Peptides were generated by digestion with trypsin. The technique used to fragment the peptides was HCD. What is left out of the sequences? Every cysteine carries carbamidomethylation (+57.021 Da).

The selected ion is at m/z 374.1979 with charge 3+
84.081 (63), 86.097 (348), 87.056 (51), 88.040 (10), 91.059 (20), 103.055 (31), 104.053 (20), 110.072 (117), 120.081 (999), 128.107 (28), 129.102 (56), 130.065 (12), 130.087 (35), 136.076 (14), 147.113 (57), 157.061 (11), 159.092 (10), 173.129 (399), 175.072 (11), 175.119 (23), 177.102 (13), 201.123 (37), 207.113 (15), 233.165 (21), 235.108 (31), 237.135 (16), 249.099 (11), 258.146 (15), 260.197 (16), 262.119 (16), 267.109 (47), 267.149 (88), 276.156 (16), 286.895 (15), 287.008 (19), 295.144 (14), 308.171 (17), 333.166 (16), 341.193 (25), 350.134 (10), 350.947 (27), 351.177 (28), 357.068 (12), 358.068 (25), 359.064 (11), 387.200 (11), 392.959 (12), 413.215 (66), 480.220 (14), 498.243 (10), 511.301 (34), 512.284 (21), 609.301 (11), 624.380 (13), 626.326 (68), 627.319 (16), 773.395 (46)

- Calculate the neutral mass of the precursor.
  1119.572 Da, obtained as 3 × (m/z − 1.00728).

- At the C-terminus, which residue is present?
  K, that is, lysine.

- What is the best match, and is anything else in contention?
  SLFFNVHEK (0.99)

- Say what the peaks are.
  84.081  Imm-K-NH3
86.097  Imm-L/I
87.056  Imm-N
110.072  Imm-H
120.081  Imm-F
129.102  y1-H2O
130.087  y1-NH3
147.113  y1
173.129  a2
201.123  b2
207.113  y3^2
237.135  int VH
249.099  int HE-H2O
258.146  y2-H2O
262.119  int FN
267.109  int HE
267.149  int FF-CO
276.156  y2
295.144  int FF
351.177  int NVH
387.200  y6^2
413.215  y3
480.220  int NVHE
498.243  int FNVH
512.284  y4
609.301  b5
626.326  y5
773.395  y6

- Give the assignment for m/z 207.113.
  The signal at m/z 207.113 is annotated y3^2: the last 3 residues (HEK), charge 2+.

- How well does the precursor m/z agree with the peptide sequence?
  Taking 374.1977 as the calculated m/z, the error equals +0.5 ppm.

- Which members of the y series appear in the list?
  y1, y2, y3, y4, y5 and y6.

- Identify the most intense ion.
  mz=120.081; ion=Imm-F; description=the immonium ion of phenylalanine